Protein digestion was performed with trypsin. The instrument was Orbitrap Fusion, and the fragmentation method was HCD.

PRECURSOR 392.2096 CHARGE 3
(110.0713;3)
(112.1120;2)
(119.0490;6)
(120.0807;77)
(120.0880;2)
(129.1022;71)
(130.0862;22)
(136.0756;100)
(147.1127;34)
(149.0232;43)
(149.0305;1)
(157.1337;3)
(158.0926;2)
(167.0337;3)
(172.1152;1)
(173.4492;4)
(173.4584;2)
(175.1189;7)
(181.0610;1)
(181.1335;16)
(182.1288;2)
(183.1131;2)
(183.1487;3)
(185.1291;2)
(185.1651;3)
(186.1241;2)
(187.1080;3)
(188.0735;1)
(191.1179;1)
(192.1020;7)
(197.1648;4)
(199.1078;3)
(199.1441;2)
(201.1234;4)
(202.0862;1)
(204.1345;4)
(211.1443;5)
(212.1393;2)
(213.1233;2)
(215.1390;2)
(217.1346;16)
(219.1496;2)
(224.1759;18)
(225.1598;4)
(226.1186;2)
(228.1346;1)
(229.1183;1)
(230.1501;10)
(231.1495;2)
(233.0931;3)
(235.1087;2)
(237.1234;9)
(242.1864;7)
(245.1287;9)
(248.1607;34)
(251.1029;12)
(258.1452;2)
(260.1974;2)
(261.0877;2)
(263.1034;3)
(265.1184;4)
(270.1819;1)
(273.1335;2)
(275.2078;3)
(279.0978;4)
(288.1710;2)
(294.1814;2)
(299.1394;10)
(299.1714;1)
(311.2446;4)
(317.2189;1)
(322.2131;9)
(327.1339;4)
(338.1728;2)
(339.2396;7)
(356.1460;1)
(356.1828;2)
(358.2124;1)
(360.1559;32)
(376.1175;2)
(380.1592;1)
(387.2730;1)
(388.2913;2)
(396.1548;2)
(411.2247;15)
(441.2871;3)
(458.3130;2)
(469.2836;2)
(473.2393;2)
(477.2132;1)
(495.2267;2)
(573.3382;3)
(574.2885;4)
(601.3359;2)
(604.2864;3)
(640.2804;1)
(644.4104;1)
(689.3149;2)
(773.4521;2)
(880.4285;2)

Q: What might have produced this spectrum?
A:
- KLPFDYYTK	0.99

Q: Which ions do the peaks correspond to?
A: 147.11 (y1+), 248.16 (y2+), 411.22 (y3+), 574.29 (y4+), 689.31 (y5+), 242.19 (b2+), 339.24 (b3+), 601.34 (b5+), 129.10 (y1-H2O+), 130.09 (y1-NH3+), 230.15 (y2-H2O+), 224.18 (b2-H2O+), 225.16 (b2-NH3+), 322.21 (b3-NH3+), 469.28 (b4-NH3+), 311.24 (a3+), 573.34 (a5+), 183.15 (int. LP-CO), 211.14 (int. LP), 217.13 (int. PF-CO), 235.11 (int. FD-CO), 237.12 (int. YT-CO), 245.13 (int. PF), 251.10 (int. DY-CO), 263.10 (int. FD), 265.12 (int. YT), 279.10 (int. DY), 299.14 (int. YY-CO), 327.13 (int. YY), 358.21 (int. LPF), 360.16 (int. PFD), 473.24 (int. LPFD), 120.08 (immonium F), 136.08 (immonium Y)

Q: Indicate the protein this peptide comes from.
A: Chaperone protein HtpG (htpG, Q8RGH4), residues 270 to 278.

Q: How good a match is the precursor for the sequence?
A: By calculation the m/z is 392.2096, which means an error of 0.0 ppm.

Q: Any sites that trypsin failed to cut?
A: The count is 1, after K1.